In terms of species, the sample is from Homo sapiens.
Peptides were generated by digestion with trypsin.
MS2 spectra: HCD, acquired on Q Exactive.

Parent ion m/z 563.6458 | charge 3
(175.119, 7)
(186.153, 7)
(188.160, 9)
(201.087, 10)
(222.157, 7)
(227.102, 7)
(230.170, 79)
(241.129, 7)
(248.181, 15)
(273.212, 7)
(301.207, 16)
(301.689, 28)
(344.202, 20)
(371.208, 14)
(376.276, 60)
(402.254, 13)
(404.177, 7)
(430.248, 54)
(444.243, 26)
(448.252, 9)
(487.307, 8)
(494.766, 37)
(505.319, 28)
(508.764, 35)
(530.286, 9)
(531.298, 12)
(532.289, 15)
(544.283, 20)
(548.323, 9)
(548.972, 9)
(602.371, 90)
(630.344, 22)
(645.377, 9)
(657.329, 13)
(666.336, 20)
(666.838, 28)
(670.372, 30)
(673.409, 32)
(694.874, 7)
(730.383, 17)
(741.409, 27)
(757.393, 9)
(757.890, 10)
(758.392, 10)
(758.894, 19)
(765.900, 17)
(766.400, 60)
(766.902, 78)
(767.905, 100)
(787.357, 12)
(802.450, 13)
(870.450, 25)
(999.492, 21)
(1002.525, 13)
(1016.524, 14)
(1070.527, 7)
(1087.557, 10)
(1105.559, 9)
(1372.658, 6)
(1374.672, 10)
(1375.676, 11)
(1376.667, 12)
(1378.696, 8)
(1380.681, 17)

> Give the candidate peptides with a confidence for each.
(tmt)-AETRAEEAPEK(tmt) [99%]

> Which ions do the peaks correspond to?
- 602.371: y3
- 230.170: whole tag
- 376.276: y1
- 430.248: b2
- 508.764: b7++
- 673.409: y4
- 670.372: b4-NH3
- 301.689: y3++
- 505.319: y2
- 741.409: b5-NH3
- 444.243: b6++
- 870.450: b6-NH3
- 630.344: y9++
- 999.492: b7-NH3
- 344.202: b4++
- 544.283: b8++
- 301.207: b1
- 1016.524: b7
- 371.208: b5-NH3++
- 1002.525: y7
- 402.254: a2
- 802.450: y5
- 657.329: b10++
- 531.298: b3
- 1087.557: b8
- 201.087: int AE
- 487.307: y2-H2O
- 273.212: a1
- 1070.527: b8-NH3
- 227.102: int PE

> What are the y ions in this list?
y1, y2, y3, y4, y5, y7 and y9.